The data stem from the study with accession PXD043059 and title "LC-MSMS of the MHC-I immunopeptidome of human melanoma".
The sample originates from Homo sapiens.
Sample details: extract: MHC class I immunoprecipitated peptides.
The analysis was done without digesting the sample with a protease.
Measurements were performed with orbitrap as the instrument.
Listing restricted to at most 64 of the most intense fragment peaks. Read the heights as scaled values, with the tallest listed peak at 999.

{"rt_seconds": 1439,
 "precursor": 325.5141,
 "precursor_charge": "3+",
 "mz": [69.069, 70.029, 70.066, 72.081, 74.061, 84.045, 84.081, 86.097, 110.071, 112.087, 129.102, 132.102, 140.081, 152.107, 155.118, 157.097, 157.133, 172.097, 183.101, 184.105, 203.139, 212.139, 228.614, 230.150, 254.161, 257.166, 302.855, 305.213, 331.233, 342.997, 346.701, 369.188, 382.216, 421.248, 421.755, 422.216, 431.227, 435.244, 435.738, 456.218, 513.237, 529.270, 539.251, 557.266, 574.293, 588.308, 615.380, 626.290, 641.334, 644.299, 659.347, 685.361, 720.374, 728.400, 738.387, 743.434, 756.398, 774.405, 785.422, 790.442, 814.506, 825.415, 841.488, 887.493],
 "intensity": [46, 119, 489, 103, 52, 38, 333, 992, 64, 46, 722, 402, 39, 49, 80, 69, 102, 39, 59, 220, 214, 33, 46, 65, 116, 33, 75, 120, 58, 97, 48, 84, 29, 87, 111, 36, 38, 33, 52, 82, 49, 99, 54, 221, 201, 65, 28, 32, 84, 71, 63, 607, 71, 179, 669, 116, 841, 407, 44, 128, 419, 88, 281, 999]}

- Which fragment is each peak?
  imm. P at 70.066, imm. T at 74.061, imm. K-17 at 84.081, imm. L/I at 86.097, imm. R-17 at 112.087, y(1) at 132.102, a(2) at 157.097, y(2) at 203.139, b(4)^2 at 228.614, y(3) at 331.233, internal-PRD at 369.188, b(8)^2 at 422.216, y(8)-18^2 at 435.244, y(8)-17^2 at 435.738, b(4) at 456.218, internal-PRDST at 557.266, b(6)-18 at 626.290, b(6) at 644.299, internal-PRDSTK at 685.361, y(7) at 790.442, b(8)-18 at 825.415, y(8) at 887.493

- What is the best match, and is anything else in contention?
  - SPRDSTKAI 0.98

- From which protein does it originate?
  Zinc finger BED domain-containing protein 4 (ZBED4, O75132), residues 127 to 135.

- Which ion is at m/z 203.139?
  m/z 203.139 is y(2): the last 2 residues (AI), charge 1+.

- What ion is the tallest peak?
  The ion at m/z 887.493 is y(8), corresponding to the last 8 residues (PRDSTKAI), charge 1+.

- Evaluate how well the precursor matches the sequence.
  m/z (calc) = 325.5137; error = +1.2 ppm.